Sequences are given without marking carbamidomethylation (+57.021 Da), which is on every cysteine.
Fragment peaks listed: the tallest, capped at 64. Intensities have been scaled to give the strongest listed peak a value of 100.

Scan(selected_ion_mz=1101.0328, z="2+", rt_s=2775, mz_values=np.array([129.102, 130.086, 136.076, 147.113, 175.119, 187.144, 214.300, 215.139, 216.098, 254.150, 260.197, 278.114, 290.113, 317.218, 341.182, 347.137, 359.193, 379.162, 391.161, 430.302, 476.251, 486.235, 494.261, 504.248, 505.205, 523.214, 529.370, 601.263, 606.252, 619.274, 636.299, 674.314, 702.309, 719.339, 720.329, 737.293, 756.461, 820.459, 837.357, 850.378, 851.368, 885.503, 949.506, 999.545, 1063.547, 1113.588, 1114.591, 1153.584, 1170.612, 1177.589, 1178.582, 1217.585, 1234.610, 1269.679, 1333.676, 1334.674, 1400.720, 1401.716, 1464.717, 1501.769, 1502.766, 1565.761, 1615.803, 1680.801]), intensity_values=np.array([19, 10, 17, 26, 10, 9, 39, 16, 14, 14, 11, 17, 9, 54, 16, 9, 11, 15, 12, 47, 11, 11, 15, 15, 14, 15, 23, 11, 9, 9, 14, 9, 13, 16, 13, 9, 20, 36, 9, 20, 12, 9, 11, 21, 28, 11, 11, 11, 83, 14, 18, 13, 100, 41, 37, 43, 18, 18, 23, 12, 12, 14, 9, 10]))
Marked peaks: 129.102 is y1-H2O | 130.086 is y1-NH3 | 136.076 is Y immonium | 147.113 is y1 | 187.144 is a2 | 215.139 is b2 | 216.098 is int NT | 254.150 is b3-H2O | 260.197 is y2 | 278.114 is int YN | 317.218 is y3 | 341.182 is b4-H2O | 347.137 is int NTM | 359.193 is b4 | 379.162 is int YNT | 391.161 is int GSM(ox)V | 430.302 is y4 | 504.248 is b5-H2O | 529.370 is y5 | 619.274 is b6-NH3 | 636.299 is b6 | 719.339 is b7-H2O | 756.461 is y8-CH4SO | 820.459 is y8 | 850.378 is b8-H2O | 851.368 is b8-NH3 | 885.503 is y9-CH4SO | 949.506 is y9 | 999.545 is y10-CH4SO | 1063.547 is y10 | 1113.588 is y11-CH4SO | 1114.591 is y11-CH4SO iso1 | 1170.612 is y12-CH4SO | 1177.589 is y11 | 1178.582 is y11 iso1 | 1217.585 is y12-NH3 | 1234.610 is y12 | 1269.679 is y13-CH4SO | 1333.676 is y13 | 1334.674 is y13 iso1 | 1400.720 is y14-CH4SO | 1401.716 is y14-CH4SO iso1 | 1464.717 is y14 | 1501.769 is y15-CH4SO | 1502.766 is y15-CH4SO iso1 | 1565.761 is y15 | 1615.803 is y16-CH4SO
Suggested sequence: LTGSYNTMVGNNEGSM(ox)VLGLK (high, 90%); LTGSYNTMVGNNEGSM(ox)VLGIK (very low, 5%)
These differ only by I and L, which have the same mass.
PTMs: oxidation on M16
Precursor mass error: +0.3 ppm
Intensity explained: 83%
Backbone bonds with an ion: 15 of 20
Stretches of unproven order: L1-T2, G3-S4, Y5-N6, G14-M16

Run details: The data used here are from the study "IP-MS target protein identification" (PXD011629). Sample details: material: SDS-PAGE gel band of immunoprecipitate; treatment: immunoprecipitation with monoclonal antibody; extract: antibody pull-down, in-gel digest. The proteins were cleaved with trypsin. Peptides were fragmented with HCD.